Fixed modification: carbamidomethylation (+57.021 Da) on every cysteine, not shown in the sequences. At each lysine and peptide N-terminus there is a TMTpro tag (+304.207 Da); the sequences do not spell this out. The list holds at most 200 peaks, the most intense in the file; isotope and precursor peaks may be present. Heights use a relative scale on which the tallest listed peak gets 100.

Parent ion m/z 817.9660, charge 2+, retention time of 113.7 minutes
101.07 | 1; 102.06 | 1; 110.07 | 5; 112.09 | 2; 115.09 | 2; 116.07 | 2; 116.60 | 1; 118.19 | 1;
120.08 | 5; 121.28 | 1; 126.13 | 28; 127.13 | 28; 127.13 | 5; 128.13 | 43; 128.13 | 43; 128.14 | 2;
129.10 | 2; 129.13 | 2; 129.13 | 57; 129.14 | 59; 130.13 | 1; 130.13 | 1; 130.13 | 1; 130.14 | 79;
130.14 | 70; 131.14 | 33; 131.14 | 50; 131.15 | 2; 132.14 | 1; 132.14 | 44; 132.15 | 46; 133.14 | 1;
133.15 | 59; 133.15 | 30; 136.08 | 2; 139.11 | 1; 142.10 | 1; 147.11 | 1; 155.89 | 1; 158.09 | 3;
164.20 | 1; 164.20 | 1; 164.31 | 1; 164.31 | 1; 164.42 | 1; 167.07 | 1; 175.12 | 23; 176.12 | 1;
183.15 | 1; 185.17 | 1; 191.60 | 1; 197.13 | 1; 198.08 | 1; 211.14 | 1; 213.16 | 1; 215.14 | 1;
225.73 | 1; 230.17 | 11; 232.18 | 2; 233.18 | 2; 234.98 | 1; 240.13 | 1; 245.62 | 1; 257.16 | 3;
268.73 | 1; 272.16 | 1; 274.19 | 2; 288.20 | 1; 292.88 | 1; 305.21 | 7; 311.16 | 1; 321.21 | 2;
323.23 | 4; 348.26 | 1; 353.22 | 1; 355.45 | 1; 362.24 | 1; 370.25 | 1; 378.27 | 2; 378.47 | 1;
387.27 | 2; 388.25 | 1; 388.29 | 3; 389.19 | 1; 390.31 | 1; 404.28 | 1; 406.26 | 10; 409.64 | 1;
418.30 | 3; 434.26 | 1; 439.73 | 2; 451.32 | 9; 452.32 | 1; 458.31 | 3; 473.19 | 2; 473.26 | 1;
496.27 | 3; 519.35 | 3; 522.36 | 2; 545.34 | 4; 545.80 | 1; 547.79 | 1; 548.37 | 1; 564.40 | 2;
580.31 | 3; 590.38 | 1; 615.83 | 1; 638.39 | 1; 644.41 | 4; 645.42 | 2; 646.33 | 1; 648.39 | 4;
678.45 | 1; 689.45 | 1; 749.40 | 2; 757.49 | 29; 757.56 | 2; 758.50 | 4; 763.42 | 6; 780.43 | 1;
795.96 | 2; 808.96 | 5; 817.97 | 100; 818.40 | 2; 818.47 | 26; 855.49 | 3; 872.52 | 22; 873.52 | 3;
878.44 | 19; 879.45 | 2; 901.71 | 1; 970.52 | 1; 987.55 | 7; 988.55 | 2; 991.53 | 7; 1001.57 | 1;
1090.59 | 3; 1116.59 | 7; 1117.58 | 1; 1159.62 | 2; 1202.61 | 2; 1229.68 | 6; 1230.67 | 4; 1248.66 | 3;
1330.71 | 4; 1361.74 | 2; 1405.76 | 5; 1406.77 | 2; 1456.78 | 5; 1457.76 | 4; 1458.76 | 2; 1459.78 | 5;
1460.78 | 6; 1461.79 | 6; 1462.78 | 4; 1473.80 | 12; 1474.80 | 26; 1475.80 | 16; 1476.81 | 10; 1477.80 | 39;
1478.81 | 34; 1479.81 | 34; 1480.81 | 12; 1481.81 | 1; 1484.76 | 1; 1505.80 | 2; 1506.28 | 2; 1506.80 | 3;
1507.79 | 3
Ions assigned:
175.12,y1
274.19,y2
387.27,y3
458.31,y4
545.34,y5
644.41,y6
757.49,y7
872.52,y8
987.55,y9
1116.59,y10
1229.68,y11
406.26,b1
519.35,b2
648.39,b3
763.42,b4
878.44,b5
991.53,b6
1090.59,b7
1248.66,b9
1361.74,b10
158.09,y1-NH3
257.16,y2-NH3
370.25,y3-NH3
855.49,y8-NH3
970.52,y9-NH3
1159.62,b8-H2O
378.27,a1
808.96,p-H2O++
817.97,p++
185.17,int(LV-CO)
213.16,int(LV)
272.16,int(SAL)
473.19,int(IEDD)
102.06,imm. E
112.09,imm. R-NH3
305.21,tag ion
126.13,reporter
127.13,reporter
127.13,reporter
128.13,reporter
128.13,reporter
128.14,reporter
129.13,reporter
129.13,reporter
129.14,reporter
130.13,reporter
130.13,reporter
130.13,reporter
130.14,reporter
130.14,reporter
131.14,reporter
131.14,reporter
131.15,reporter
132.14,reporter
132.14,reporter
132.15,reporter
133.14,reporter
133.15,reporter
133.15,reporter
176.12,y1 isotope
758.50,y7 isotope
818.47,p++ isotope
873.52,y8 isotope
879.45,b5 isotope
988.55,y9 isotope
Peptide call: TIEDDLVSALVR
Match probability: 99%
Other contenders: none found
PTMs: only the fixed ones | Molecular formula: C65[13C]7H124N16[15N]2O24 | Monoisotopic mass: 1633.9211 Da | Cleavages seen: 11 of 11 | From protein: Pseudouridylate synthase 1 homolog (PUS1, Q9Y606) | Position in protein: 111-122 | Species: Homo sapiens | Precursor neutral mass: 1633.917 Da | Residues the ladder does not order: none

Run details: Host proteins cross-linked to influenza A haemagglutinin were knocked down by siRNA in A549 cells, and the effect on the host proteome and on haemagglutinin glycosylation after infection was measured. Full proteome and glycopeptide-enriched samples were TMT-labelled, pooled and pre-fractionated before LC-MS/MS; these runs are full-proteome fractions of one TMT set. Cells lysed in strong lysis buffer, trypsin digestion, TMT labelling, glycopeptide enrichment with phenylboronic acid beads (glyco proteome), off-line pre-fractionation, nano-LC-MS/MS on Orbitrap (Q Exactive Plus / Exploris 480). Sample details: organism: Homo sapiens; influenza A virus; strain: A549; material: cells; fraction: F13. Cleaved with trypsin. Dissociation method: HCD.